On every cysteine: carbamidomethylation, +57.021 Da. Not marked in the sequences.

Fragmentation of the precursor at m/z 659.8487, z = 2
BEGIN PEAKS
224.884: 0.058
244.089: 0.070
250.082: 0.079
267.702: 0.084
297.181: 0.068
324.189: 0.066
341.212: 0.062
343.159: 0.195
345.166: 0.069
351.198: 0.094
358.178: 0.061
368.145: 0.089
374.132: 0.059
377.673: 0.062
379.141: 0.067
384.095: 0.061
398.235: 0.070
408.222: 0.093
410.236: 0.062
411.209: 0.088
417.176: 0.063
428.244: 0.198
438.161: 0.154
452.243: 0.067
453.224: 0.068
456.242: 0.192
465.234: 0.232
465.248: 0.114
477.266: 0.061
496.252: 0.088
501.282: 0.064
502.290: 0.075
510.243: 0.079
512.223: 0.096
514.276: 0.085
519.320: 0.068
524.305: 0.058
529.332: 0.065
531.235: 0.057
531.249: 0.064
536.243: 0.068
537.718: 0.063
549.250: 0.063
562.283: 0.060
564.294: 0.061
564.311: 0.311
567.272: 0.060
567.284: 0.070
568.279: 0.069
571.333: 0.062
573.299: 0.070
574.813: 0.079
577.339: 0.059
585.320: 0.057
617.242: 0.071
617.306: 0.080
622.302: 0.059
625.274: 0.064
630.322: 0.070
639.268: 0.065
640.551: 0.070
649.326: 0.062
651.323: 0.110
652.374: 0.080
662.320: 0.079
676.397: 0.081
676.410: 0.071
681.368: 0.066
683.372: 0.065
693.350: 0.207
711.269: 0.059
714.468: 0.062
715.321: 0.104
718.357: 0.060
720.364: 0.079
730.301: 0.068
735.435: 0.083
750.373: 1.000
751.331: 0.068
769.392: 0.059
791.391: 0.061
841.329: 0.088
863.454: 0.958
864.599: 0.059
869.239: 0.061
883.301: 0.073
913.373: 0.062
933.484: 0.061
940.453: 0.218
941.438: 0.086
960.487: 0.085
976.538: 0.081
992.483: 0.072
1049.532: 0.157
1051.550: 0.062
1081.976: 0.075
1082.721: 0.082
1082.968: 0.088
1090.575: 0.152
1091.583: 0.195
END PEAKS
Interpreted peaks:
| m/z | ion |
|---|---|
| 351.198 | y3 +GFK |
| 408.222 | y4 +G |
| 465.248 | y5 +G |
| 564.311 | y6 +V |
| 693.350 | y7 +E |
| 750.373 | y8 +G |
| 863.454 | y9 +L |
| 976.538 | y10 +I |
| 1090.575 | y11 +N |
| 343.159 | b3 +VEN |
| 456.242 | b4 +I |
| 428.244 | a4 |
| 398.235 | int NILG |
| 1091.583 | y11 iso1 |
Peptide: VENILGEVGGGFK (very high, 99%)
Calculated monoisotopic mass: 1317.6929 Da
Precursor mass error: -7.6 ppm
Peptide ends: one end was not made by the enzyme

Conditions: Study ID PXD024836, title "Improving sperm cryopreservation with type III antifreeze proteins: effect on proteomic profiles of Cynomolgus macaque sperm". Recorded for this sample: organism: Macaca fascicularis; material: sperm. Digestion: trypsin. Acquisition was done on timsTOF Pro.